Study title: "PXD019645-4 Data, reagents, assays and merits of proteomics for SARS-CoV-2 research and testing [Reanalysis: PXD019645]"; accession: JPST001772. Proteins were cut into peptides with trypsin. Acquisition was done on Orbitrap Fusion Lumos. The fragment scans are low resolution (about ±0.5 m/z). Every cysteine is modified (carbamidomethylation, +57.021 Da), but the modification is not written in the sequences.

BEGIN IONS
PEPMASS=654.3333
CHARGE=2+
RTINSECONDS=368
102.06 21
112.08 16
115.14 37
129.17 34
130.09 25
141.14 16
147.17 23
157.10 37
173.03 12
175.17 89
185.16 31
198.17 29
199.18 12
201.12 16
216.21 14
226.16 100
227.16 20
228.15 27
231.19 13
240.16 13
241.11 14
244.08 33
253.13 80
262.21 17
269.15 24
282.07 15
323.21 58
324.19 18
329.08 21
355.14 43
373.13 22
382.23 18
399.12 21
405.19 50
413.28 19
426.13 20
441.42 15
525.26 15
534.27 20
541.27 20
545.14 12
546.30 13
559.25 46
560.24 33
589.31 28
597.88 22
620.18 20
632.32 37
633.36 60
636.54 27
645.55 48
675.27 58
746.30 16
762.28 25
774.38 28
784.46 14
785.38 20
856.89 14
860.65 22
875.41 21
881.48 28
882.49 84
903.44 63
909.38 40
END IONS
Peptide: IREFEVETER (confident, 99%)
Mods: none | Formula: C56H90N16O20 | Calculated monoisotopic mass: 1306.6517 Da | Mass error: +0.2 ppm | Intensity explained: 36% | Bond coverage: 7 of 9 | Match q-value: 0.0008 | Precursor neutral mass: 1306.652 Da
Identified fragments: 157.10 y1-H2O | 175.17 y1 | 253.13 b2-NH3 | 382.23 b3-NH3 | 399.12 b3 | 405.19 y3 | 534.27 y4 | 546.30 b4 | 597.88 y9²⁺ | 633.36 y5 | 645.55 precursor-H2O²⁺ | 675.27 b5 | 762.28 y6 | 774.38 b6 | 875.41 a7 | 903.44 b7 | 909.38 y7